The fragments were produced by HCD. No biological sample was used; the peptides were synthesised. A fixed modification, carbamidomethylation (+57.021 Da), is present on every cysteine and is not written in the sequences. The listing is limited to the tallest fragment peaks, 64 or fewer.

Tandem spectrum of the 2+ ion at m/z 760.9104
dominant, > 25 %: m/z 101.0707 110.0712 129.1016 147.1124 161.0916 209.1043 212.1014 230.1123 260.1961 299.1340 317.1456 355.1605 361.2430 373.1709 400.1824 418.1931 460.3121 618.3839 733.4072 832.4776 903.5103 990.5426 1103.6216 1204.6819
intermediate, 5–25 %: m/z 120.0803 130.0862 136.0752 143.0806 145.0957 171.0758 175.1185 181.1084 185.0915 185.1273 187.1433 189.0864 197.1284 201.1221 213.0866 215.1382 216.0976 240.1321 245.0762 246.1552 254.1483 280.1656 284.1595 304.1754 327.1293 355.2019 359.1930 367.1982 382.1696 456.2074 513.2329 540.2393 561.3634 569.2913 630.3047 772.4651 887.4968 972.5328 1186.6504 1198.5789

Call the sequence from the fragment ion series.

The precursor at m/z 760.9104, charge 2+, has a neutral mass of 1519.806 Da.

We read the y series from the C-terminus, starting from water plus a proton (19.018):
y1 147.1124: +128.0946 = K
y2 260.1961: +113.0837 = L/I
y3 361.2430: +101.0469 = T
y4 460.3121: +99.0691 = V
y5 561.3634: +101.0513 = T
y6 618.3839: +57.0205 = G
y7 733.4072: +115.0233 = D
y8 832.4776: +99.0704 = V
y9 903.5103: +71.0327 = A
y10 990.5426: +87.0323 = S
y11 1103.6216: +113.0790 = L/I
y12 1204.6819: +101.0603 = T
Step from the final y ion to the whole peptide (MH+): 316.13 = a mass that would fit C(+57.02) + R

Here is the b series, read from the N-terminus and starting from a proton (1.007):
b2 189.0864: +188.0791 = a mass that would fit G + M, or S + T
b3 317.1456: +128.0592 = Q
b4 418.1931: +101.0475 = T

Result: [188.0791]QTLSAVDGTVTLK, incomplete where a mass is shown. Read L as L or I.

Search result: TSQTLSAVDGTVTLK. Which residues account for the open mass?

188.0791 = TS (calculated 188.080)
Its calculated mass is 1519.809 Da, and the precursor gives 1519.806.

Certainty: 0.99
Peak assignments:
| m/z | ion |
|---|---|
| 101.0707 | Imm-Q |
| 129.1016 | y1-H2O |
| 130.0862 | y1-NH3 |
| 147.1124 | y1 |
| 161.0916 | a2 |
| 171.0758 | b2-H2O |
| 187.1433 | int. TL-CO |
| 189.0864 | b2 |
| 197.1284 | int. TL-H2O |
| 201.1221 | int. LS |
| 212.1014 | int. QT-H2O |
| 215.1382 | int. TL |
| 216.0976 | int. SQ |
| 230.1123 | int. QT |
| 260.1961 | y2 |
| 299.1340 | b3-H2O |
| 317.1456 | b3 |
| 359.1930 | int. GTVT |
| 361.2430 | y3 |
| 373.1709 | int. SAVD |
| 400.1824 | b4-H2O |
| 418.1931 | b4 |
| 460.3121 | y4 |
| 561.3634 | y5 |
| 618.3839 | y6 |
| 733.4072 | y7 |
| 832.4776 | y8 |
| 903.5103 | y9 |
| 972.5328 | y10-H2O |
| 990.5426 | y10 |
| 1103.6216 | y11 |
| 1186.6504 | y12-H2O |
| 1204.6819 | y12 |